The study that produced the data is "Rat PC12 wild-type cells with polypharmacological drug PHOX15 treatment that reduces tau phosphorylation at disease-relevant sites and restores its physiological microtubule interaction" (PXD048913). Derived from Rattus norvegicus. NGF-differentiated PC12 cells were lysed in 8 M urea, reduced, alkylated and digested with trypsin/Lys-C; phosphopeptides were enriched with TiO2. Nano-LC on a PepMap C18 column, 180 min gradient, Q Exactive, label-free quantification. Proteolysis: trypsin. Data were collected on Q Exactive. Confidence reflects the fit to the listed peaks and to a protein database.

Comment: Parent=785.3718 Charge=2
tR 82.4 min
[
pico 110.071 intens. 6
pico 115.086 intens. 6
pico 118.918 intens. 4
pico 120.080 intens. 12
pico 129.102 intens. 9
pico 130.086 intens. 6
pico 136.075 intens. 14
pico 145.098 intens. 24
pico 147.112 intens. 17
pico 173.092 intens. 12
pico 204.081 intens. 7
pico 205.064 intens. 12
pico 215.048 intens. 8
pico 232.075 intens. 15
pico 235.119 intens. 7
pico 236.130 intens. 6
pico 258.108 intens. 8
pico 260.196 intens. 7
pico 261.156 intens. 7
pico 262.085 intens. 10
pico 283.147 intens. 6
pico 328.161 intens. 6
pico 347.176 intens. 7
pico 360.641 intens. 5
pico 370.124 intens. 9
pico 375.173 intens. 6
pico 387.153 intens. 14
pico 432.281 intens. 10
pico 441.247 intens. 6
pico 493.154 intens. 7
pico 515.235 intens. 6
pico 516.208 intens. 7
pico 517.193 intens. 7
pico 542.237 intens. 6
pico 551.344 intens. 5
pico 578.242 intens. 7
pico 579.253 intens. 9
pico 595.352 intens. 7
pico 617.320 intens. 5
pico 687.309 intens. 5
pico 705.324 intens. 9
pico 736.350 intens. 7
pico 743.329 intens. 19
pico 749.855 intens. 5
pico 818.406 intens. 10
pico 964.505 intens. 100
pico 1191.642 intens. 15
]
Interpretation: AC[Carbamidomethyl]M[Oxidation]GGLPSNAYTAIK [0.99]
Calculated monoisotopic mass: 1568.7327 Da | Error: -2.3 ppm | Matched intensity: 56% | Bond coverage: 9 of 14 | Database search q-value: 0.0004 | From protein: Cathepsin F (Ctsf, Q499S6) | Protein positions: 310-324
Interpreted peaks: 964.505 = y9 | 145.098 = TA-CO internal | 147.112 = y1 | 232.075 = b2 | 1191.642 = y12 | 136.075 = imm Y | 173.092 = TA internal | 205.064 = M[Oxidation]G internal | 262.085 = M[Oxidation]GG internal | 432.281 = y4 | 129.102 = y1-H2O | 595.352 = y5 | 493.154 = b5 | 260.196 = y2 | 204.081 = a2 | 130.086 = y1-NH3 | 542.237 = b6-CH4SO | 749.855 = y14²⁺